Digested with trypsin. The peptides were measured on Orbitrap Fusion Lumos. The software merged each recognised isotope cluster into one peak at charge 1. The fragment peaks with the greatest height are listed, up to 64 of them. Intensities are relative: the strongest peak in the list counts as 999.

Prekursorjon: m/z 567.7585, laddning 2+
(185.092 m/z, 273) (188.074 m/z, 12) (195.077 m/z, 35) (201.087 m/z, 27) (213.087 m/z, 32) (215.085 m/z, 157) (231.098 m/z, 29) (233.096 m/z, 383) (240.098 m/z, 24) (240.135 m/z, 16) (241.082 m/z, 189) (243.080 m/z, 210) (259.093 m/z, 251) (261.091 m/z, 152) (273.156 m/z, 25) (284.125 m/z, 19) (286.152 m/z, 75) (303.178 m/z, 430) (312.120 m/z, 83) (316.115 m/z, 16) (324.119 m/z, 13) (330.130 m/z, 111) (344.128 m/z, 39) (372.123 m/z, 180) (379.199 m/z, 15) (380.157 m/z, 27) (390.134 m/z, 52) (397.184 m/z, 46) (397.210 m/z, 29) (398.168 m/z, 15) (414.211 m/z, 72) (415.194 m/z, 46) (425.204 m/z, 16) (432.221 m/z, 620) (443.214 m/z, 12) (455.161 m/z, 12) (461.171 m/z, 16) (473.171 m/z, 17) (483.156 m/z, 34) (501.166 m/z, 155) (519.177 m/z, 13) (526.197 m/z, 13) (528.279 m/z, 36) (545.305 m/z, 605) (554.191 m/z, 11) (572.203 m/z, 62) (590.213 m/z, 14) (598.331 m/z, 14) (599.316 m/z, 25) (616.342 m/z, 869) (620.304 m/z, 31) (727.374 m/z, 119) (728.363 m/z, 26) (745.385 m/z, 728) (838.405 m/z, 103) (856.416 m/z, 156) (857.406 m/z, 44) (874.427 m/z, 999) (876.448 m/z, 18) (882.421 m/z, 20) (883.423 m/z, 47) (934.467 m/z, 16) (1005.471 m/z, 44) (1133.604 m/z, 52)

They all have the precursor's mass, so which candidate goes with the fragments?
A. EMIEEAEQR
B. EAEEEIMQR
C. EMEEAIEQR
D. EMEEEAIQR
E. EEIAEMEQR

(C)
Ion types: b and y; matched: 5 for A, 4 for B, 12 for C, 8 for D and 5 for E.

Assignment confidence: near certain
Fragment matches: 874.427 (y7); 616.342 (y5); 745.385 (y6); 432.221 (y3); 545.305 (y4); 303.178 (y2); 233.096 (a2); 259.093 (internal EE); 243.080 (b2-H2O); 241.082 (internal EE-H2O); 372.123 (b3-H2O); 856.416 (y7-H2O); 501.166 (b4-H2O); 261.091 (b2); 727.374 (y6-H2O); 330.130 (internal EEA); 312.120 (internal EEA-H2O); 286.152 (y2-NH3); 414.211 (y3-H2O); 572.203 (b5-H2O); 390.134 (b3); 415.194 (y3-NH3); 1005.471 (y8); 857.406 (y7-NH3); 528.279 (y4-NH3); 231.098 (internal EE-CO); 201.087 (internal EA); 728.363 (y6-NH3); 273.156 (y4++); 599.316 (y5-NH3); 461.171 (internal MEEA); 590.213 (b5); 598.331 (y5-H2O); 519.177 (b4); 443.214 (internal EEAI)